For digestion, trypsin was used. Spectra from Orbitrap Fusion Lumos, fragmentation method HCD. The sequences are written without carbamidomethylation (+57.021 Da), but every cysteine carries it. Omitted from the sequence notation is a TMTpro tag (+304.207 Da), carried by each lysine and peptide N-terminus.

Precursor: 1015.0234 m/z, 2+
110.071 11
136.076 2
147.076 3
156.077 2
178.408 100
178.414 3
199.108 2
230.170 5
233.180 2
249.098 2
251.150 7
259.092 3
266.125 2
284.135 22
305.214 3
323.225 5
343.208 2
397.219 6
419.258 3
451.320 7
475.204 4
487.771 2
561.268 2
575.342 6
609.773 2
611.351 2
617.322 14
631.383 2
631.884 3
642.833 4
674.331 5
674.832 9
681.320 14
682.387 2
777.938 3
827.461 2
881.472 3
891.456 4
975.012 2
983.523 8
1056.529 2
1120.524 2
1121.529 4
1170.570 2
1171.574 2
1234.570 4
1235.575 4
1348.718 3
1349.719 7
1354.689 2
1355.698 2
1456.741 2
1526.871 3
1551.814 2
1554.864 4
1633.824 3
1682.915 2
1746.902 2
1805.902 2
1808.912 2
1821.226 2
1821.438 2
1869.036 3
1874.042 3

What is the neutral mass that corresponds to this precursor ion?
By the relation M = (m/z − 1.00728) × 2, M is 2028.032 Da.

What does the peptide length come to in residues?
It has 15 residues.

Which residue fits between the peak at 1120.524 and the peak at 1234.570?
It works out to 114.046, which fits asparagine (N) (residue mass 114.043).

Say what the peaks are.
110.071 immonium H, 147.076 y1, 266.125 y2-H2O, 284.135 y2, 305.214 whole tag, 397.219 y3, 419.258 b1, 611.351 y5, 617.322 b3-CH4SO, 681.320 b3, 682.387 y6, 827.461 b5-CH4SO, 891.456 b5, 1056.529 b7-CH4SO, 1120.524 b7, 1170.570 b8-CH4SO, 1171.574 b8-CH4SO isotope, 1234.570 b8, 1235.575 b8 isotope, 1348.718 y12, 1354.689 b10-CH4SO, 1355.698 b10-CH4SO isotope

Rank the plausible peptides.
NM[+15.9949]DPLNDNIATLLHQ
Probability correct: 0.99

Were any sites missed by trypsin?
The peptide contains none.

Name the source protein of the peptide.
Myosin-9 (MYH9, P35579), residues 588 to 602.